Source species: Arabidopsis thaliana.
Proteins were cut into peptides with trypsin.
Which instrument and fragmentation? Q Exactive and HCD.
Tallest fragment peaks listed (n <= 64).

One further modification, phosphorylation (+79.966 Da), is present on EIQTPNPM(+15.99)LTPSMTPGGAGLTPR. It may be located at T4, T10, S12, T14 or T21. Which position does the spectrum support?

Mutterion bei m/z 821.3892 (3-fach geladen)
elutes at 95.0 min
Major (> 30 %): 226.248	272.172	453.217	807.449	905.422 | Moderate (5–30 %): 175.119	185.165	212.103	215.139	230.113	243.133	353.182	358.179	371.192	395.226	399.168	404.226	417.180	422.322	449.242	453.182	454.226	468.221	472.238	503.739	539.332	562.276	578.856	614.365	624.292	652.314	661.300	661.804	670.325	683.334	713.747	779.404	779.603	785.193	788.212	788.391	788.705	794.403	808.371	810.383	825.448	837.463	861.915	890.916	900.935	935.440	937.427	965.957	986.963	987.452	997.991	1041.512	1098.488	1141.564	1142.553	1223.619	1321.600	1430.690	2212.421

What is seen for y9²⁺ at 453.217, y8 at 808.371 and y9 at 905.422 fits T21 and does not fit T14. Localization to T21 is in line with y9²⁺ at 453.217, y8 at 808.371 and y9 at 905.422; localization to S12 is not. For y9²⁺ at 453.217, y9 at 905.422 and y13 at 1321.600, T21 gives a match and placement on T10 gives none. Result: site T21, EIQTPNPM(+15.99)LTPSMTPGGAGLT(+79.97)PR.

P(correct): 98%
Ion assignments:
| m/z | ion |
|---|---|
| 905.422 | y9 |
| 272.172 | y2 |
| 453.217 | y9²⁺ |
| 807.449 | y9-H3PO4 |
| 1321.600 | y13 |
| 353.182 | b3-H2O |
| 454.226 | b4-H2O |
| 670.325 | internal-PNPM(+15.99)LT |
| 371.192 | b3 |
| 661.804 | y13²⁺+i |
| 808.371 | y8 |
| 1141.564 | b10 |
| 683.334 | b6 |
| 417.180 | internal-TPSM |
| 472.238 | b4 |
| 987.452 | y19-NH3²⁺ |
| 661.300 | y13²⁺ |
| 215.139 | a2 |
| 986.963 | y19-H2O²⁺ |
| 212.103 | internal-PN |
| 175.119 | y1 |
| 503.739 | y10²⁺ |
| 1223.619 | y13-H3PO4 |
| 453.182 | y3 |
| 404.226 | y9-H3PO4²⁺ |
| 243.133 | b2 |
| 358.179 | internal-PM(+15.99)L |
| 230.113 | internal-QT |